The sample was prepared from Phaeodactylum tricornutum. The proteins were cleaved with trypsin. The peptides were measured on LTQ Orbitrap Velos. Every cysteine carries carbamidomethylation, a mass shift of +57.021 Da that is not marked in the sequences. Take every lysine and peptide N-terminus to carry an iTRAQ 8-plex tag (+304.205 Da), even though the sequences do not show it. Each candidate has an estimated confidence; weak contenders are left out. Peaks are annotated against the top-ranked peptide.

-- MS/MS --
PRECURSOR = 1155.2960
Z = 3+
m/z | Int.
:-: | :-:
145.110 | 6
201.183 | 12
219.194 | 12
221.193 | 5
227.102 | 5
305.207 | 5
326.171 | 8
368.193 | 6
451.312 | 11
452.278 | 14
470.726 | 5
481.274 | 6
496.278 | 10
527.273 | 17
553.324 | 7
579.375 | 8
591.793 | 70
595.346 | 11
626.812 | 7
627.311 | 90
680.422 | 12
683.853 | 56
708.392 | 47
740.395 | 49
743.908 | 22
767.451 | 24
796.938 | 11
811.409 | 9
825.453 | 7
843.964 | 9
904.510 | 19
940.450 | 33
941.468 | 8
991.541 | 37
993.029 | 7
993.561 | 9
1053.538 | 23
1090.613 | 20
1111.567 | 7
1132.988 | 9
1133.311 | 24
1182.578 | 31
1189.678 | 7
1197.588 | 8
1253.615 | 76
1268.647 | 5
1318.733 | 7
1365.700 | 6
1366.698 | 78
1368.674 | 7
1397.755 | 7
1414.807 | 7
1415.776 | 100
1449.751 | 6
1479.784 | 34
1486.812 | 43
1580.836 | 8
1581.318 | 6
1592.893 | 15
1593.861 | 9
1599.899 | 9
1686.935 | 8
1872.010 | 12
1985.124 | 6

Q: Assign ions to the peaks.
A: 451.312 y1 +K | 579.375 y3 +GA | 680.422 y4 +T | 767.451 y5 +S | 904.510 y6 +H | 991.541 y7 +S | 496.278 y7^2 | 1090.613 y8 +V | 1189.678 y9 +V | 595.346 y9^2 | 1318.733 y10 +E | 1415.776 y11 +P | 708.392 y11^2 | 1486.812 y12 +A | 743.908 y12^2 | 1599.899 y13 +I | 1686.935 y14 +S | 843.964 y14^2 | 1872.010 y17 +GGA | 452.278 b1 +F | 553.324 b2 +T | 811.409 b4 +EE | 940.450 b5 +E | 1053.538 b6 +I | 1182.578 b7 +E | 1253.615 b8 +A | 1366.698 b9 +L | 1479.784 b10 +I | 1397.755 y11-H2O | 227.102 internal-PE | 326.171 internal-PEV

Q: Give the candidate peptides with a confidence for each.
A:
  FTEEEIEALILGGASIAPEVVSHSTGAK, 99%

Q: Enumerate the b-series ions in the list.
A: b1, b2, b4, b5, b6, b7, b8, b9 and b10.

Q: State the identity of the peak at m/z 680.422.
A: Assignment for m/z 680.422: y4, i.e. the last 4 residues (TGAK), charge 1+.